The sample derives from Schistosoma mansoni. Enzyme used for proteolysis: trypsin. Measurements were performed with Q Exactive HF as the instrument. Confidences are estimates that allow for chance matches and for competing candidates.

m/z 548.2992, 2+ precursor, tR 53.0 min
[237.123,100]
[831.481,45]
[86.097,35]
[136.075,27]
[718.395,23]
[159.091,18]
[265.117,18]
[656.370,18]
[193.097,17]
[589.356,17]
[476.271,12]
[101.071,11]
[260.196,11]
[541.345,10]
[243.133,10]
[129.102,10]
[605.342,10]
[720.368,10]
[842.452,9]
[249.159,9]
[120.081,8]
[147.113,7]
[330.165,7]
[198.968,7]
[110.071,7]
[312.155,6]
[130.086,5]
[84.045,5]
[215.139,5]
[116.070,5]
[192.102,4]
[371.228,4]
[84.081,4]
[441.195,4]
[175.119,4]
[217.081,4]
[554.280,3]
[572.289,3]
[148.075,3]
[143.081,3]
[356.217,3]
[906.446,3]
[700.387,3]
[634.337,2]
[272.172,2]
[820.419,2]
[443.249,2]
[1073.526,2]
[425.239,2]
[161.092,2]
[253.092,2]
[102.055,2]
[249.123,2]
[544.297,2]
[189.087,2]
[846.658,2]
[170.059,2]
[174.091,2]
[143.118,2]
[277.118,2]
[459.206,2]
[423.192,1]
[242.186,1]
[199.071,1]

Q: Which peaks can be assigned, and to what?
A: {"147.113": "y1 +K", "260.196": "y2 +L", "476.271": "y4 +SE", "589.356": "y5 +L", "718.395": "y6 +E", "831.481": "y7 +L", "265.117": "b2 +TY", "129.102": "y1-H2O", "130.086": "y1-NH3", "242.186": "y2-H2O", "371.228": "y3-H2O", "700.387": "y6-H2O", "237.123": "a2", "189.087": "int. SE-CO", "199.071": "int. SE-H2O", "215.139": "int. LE-CO", "217.081": "int. SE", "243.133": "int. LE", "312.155": "int. ELS-H2O", "330.165": "int. ELS", "356.217": "int. LEL", "443.249": "int. LELS", "459.206": "int. ELSE", "84.045": "immonium E-H2O", "84.081": "immonium K-NH3", "86.097": "immonium L/I", "102.055": "immonium E", "136.075": "immonium Y"}

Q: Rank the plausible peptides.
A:
#1 TYLELSELK (prob. 99%)

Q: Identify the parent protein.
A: V-type proton ATPase subunit a (A0A3Q0KEU1), residues 121 to 129; number of other genes with the same peptide: 1.

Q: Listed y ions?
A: y1, y2, y4, y5, y6 and y7.

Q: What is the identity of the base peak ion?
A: m/z 237.123, ion a2, the first 2 residues (TY), charge 1+, minus CO.

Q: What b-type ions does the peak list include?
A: b2.